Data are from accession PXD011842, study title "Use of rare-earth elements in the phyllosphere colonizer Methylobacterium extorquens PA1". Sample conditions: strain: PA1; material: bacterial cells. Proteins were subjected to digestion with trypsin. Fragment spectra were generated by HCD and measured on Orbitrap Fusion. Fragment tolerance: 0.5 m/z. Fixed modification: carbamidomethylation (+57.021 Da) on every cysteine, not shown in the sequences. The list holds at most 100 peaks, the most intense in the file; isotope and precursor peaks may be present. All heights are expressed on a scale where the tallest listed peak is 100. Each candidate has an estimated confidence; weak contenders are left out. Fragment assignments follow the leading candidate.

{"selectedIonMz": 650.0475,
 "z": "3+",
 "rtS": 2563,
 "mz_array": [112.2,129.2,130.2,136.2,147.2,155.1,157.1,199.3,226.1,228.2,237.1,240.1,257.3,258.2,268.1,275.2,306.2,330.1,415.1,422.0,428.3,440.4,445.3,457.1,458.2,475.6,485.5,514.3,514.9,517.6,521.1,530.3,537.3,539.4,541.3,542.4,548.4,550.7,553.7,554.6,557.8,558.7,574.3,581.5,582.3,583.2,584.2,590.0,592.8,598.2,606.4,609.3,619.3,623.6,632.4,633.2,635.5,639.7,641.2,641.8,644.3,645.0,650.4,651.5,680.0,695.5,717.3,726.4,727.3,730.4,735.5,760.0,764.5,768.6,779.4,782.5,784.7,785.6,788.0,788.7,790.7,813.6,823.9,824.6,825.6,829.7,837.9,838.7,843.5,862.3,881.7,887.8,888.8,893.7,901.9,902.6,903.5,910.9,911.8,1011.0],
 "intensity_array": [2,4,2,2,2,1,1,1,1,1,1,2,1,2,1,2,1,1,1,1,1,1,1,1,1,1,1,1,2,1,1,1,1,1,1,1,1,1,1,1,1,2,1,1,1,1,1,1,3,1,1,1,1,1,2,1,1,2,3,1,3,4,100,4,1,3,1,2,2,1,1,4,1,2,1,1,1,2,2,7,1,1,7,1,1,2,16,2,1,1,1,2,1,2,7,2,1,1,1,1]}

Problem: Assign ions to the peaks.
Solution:
- 147.2: y1 +K
- 275.2: y2 +Q
- 548.4: y9^2
- 641.2: y11^2 +NA
- 790.7: y14^2 +LVS
- 581.5: b5
- 782.5: b7 +SN
- 553.7: b10^2 +APR
- 695.5: b12^2 +PW
- 788.0: b14^2 +QG
- 837.9: b15^2 +V
- 901.9: b16^2 +Q
- 257.3: y2-H2O
- 258.2: y2-NH3
- 727.3: y6-H2O
- 764.5: b7-H2O
- 228.2: a2
- 644.3: precursor-H2O^3

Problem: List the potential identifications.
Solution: RVILVSNAPRPWQGVQK
Confidence: 99%
Not ruled out: none found

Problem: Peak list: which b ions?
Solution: b5, b7, b10, b12, b14, b15 and b16.

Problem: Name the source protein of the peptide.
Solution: TIGR01459 family HAD-type hydrolase (KEC54_08670, A0AAX3WJP2), residues 57 to 73 (other genes whose proteins hold it: 2).